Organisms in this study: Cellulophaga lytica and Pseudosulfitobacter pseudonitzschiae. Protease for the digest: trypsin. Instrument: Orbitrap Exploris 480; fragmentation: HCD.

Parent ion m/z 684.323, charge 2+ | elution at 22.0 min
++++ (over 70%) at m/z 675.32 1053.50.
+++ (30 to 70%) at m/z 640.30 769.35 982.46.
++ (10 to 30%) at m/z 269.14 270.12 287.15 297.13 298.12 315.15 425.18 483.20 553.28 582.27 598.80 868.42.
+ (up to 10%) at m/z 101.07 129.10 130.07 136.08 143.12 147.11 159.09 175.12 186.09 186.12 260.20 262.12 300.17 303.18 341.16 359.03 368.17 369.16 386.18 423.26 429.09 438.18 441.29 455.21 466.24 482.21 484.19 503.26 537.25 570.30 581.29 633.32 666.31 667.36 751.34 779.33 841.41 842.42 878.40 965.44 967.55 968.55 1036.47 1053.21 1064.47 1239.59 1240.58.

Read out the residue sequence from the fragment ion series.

Precursor: m/z 684.323; charge: 2+; neutral mass: 1366.631 Da.

From the C-terminus, the y series, with water plus one proton (19.018) as its origin:
y1 175.12: +156.10 = R
y2 303.18: +128.06 = Q
y3 466.24: +163.06 = Y
y4 553.28: +87.04 = S
y5 640.30: +87.02 = S
y6 769.35: +129.05 = E
y7 868.42: +99.07 = V
y8 982.46: +114.04 = N
y9 1053.50: +71.04 = A
End of the y ladder to MH+: 314.14 = a gap that could be Q + W

In the b series, reading runs from the N-terminus and begins at a proton (1.007):
b2 315.15: +314.14 = a gap that could be Q + W
b3 386.18: +71.03 = A

Together the steps give {314.14}ANVESSYQR, with each open stretch written as its mass.

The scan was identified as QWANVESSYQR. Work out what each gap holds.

- QW: calculated 314.138, observed 314.14
Its calculated mass is 1366.627 Da, and the precursor gives 1366.631.

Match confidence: 99%
Fragment assignments: 101.07 a1, 136.08 imm. Y, 159.09 imm. W, 175.12 y1, 186.09 internal-AN, 287.15 a2, 297.13 b2-H2O, 298.12 b2-NH3, 303.18 y2, 315.15 b2, 368.17 b3-H2O, 369.16 b3-NH3, 386.18 b3, 466.24 y3, 482.21 b4-H2O, 483.20 b4-NH3, 553.28 y4, 581.29 b5-H2O, 582.27 b5-NH3, 640.30 y5, 675.32 prec-H2O++, 751.34 y6-H2O, 769.35 y6, 868.42 y7, 965.44 y8-NH3, 982.46 y8, 1036.47 y9-NH3, 1053.50 y9